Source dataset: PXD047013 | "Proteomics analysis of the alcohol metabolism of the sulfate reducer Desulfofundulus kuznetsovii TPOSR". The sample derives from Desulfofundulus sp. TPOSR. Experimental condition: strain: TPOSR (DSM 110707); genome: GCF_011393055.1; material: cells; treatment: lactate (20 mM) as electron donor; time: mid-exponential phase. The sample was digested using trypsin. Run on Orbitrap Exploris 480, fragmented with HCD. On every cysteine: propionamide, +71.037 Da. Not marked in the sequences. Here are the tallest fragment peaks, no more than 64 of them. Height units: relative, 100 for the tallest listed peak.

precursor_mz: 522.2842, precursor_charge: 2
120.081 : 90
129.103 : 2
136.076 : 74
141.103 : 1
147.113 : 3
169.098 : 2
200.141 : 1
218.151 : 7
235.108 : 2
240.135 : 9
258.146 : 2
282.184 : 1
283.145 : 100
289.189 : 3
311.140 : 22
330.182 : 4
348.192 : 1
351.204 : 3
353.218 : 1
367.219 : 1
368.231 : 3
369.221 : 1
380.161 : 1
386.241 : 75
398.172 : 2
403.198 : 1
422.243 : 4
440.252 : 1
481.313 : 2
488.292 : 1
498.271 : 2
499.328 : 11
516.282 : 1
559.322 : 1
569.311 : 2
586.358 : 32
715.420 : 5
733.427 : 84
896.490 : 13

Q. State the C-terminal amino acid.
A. K, lysine.

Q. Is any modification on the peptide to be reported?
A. Modifications to report: none.

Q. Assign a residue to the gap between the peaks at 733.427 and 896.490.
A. Spacing 163.063 -> tyrosine (Y), residue mass 163.063.

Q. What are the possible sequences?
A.
  FYFSLPAAK (firm, 99%)

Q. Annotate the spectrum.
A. 120.081: F immonium, 129.103: y1-H2O, 136.076: Y immonium, 141.103: int(PA-CO), 147.113: y1, 169.098: int(PA), 200.141: y2-H2O, 218.151: y2, 235.108: int(FS), 240.135: int(PAA), 282.184: int(LPA), 283.145: a2, 289.189: y3, 311.140: b2, 330.182: int(FSL-H2O), 348.192: int(FSL), 353.218: int(LPAA), 367.219: y7^2, 368.231: y4-H2O, 380.161: int(YFS-H2O), 386.241: y4, 398.172: int(YFS), 499.328: y5, 586.358: y6, 715.420: y7-H2O, 733.427: y7, 896.490: y8